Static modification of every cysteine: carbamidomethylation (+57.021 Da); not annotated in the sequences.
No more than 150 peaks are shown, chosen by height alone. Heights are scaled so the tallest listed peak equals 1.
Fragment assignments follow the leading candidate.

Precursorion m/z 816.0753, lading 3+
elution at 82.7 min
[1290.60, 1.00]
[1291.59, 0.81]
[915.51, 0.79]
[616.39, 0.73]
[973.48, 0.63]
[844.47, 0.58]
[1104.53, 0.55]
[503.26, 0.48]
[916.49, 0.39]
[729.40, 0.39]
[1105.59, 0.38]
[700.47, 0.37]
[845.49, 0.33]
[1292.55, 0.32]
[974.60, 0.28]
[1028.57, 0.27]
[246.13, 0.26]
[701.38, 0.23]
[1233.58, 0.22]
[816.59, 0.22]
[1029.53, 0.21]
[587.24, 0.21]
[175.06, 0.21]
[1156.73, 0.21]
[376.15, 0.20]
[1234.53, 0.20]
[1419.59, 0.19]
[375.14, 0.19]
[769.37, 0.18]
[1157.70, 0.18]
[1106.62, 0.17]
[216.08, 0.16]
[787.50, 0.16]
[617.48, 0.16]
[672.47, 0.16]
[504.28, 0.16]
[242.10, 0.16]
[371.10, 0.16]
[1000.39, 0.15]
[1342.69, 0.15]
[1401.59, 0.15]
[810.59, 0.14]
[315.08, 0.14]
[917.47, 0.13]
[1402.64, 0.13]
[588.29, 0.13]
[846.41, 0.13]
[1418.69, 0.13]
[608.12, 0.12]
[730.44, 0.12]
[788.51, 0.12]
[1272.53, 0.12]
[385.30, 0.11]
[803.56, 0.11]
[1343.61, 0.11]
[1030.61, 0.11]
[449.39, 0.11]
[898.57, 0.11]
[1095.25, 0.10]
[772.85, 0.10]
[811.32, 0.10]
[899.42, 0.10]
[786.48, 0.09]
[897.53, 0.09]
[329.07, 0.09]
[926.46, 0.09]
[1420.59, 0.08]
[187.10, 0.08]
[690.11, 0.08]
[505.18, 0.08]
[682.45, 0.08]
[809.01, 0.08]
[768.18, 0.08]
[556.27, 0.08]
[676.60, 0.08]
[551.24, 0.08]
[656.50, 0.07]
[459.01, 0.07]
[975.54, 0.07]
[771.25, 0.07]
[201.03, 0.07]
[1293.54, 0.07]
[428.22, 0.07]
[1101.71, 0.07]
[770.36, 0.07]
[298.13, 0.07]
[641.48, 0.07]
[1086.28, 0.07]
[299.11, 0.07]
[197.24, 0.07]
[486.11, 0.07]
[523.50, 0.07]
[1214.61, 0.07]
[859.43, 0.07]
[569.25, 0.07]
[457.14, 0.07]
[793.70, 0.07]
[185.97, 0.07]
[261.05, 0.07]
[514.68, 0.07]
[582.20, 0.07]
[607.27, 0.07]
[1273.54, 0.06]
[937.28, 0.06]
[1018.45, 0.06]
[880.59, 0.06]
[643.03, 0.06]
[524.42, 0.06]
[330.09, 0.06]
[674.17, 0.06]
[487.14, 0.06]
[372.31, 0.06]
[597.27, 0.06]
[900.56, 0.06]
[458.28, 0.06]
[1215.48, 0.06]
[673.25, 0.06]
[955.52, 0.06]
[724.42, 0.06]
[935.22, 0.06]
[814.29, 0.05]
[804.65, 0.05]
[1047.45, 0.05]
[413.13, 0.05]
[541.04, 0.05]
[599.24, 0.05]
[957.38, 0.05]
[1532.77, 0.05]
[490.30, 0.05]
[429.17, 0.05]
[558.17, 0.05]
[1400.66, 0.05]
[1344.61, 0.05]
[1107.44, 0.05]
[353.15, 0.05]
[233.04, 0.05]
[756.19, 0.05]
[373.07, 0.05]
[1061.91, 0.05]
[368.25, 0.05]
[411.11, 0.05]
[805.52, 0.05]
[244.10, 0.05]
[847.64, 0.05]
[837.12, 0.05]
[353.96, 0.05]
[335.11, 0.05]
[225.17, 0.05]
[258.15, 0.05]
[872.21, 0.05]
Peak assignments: y1 = 175.06 | y2 = 246.13 | y3 = 375.14 | y4 = 503.26 | y5 = 616.39 | y6 = 729.40 | y7 = 844.47 | y8 = 973.48 | y9 = 1104.53 | y10 = 1233.58 | y11 = 1290.60 | y12 = 1418.69 | b2 = 242.10 | b3 = 371.10 | b5 = 587.24 | b6 = 700.47 | b7 = 787.50 | b8 = 915.51 | b9 = 1028.57 | b10 = 1156.73 | b12 = 1342.69 | b15^2 = 859.43 | y8-H2O = 955.52 | y12-H2O = 1400.66 | y12-NH3 = 1401.59 | b2-NH3 = 225.17 | b5-H2O = 569.25 | b6-H2O = 682.45 | b7-H2O = 769.37 | b8-H2O = 897.53 | y4 13C = 504.28 | y6 13C = 730.44 | y7 13C = 845.49 | b8 13C = 916.49 | y8 13C = 974.60 | b9 13C = 1029.53 | y9 13C = 1105.59 | b10 13C = 1157.70 | y10 13C = 1234.53 | y11 13C = 1291.59 | b12 13C = 1343.61 | y12-NH3 13C = 1402.64
Likeliest peptide: KLETDISQIQGEMEDIIQEAR (confidence 99%)
Calculated monoisotopic mass: 2445.2057 Da; Matched intensity: 57%; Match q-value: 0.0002; Source protein: Myosin-1 (MYH1, P12882); Residues: 1733-1753; Protein's organism: Homo sapiens; Observed mass: 2445.204 Da

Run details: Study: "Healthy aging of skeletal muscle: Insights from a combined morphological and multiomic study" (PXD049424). Taxonomy: Homo sapiens. Recorded for this sample: material: skeletal muscle biopsy; clinical group: healthy (no neuromuscular disorder); extract: whole tissue protein lysate, tryptic digest. Protease: trypsin. Instrument: Orbitrap Fusion Lumos; fragmentation: HCD. Fragment masses are of low resolution, good to about 0.5 m/z.